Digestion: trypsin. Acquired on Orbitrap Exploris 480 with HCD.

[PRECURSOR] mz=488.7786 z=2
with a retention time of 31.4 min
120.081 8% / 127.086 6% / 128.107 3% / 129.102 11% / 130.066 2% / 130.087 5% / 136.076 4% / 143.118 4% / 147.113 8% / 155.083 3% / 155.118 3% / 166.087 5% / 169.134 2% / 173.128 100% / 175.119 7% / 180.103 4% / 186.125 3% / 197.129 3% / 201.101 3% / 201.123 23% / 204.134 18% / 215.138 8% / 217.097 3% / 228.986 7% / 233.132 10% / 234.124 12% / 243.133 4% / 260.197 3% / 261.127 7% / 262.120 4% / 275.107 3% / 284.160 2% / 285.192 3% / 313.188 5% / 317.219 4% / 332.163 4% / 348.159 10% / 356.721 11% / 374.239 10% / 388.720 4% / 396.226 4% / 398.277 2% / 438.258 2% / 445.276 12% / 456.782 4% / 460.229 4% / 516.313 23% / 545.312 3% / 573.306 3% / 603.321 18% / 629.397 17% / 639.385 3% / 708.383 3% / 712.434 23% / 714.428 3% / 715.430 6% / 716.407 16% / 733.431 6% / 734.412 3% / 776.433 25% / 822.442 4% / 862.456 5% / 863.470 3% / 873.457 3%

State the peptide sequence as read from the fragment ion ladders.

From precursor m/z 488.7786 and charge 2+, the neutral mass comes to 975.543 Da.

For the y series, read from the C-terminus and start from water plus a proton (19.018):
y1 147.113: +128.095 = K
y2 204.134: +57.021 = G
y3 317.219: +113.085 = L/I
y4 374.239: +57.020 = G
y5 445.276: +71.037 = A
y6 516.313: +71.037 = A
y7 629.397: +113.084 = L/I
y8 776.433: +147.036 = M(+15.99)
MH+ - last y ion: 200.12 = possibly L/I + S, or T + V (order not shown)

The b-ion series, read from the N-terminus, with a start of 1.007 (one proton):
b2 201.123: +200.116 = possibly L/I + S, or T + V (order not shown)
b3 348.159: +147.036 = M(+15.99)
b(n) 603.321: +255.162 = possibly R + V (order not shown)

What the steps support is {200.116}M[Oxidation]LAAGLGK; they leave the rest open. Each L may be isoleucine.

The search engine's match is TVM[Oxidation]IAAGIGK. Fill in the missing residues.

200.116: TV, 200.116 by calculation
Peptide mass: 975.542 Da (calculated).

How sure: firm, 99%
Marked peaks: 147.113 y1; 204.134 y2; 317.219 y3; 374.239 y4; 445.276 y5; 516.313 y6; 629.397 y7; 776.433 y8; 388.720 y8^2+; 438.258 y9^2+; 201.123 b2; 348.159 b3; 603.321 b6; 129.102 y1-18; 130.087 y1-17; 186.125 y2-18; 712.434 y8-64; 356.721 y8-64^2+; 284.160 b3-64; 173.128 a2; 456.782 prec-64^2+; 233.132 M[Oxidation]I-28 internal; 261.127 M[Oxidation]I internal; 313.188 IAAG internal; 332.163 M[Oxidation]IA internal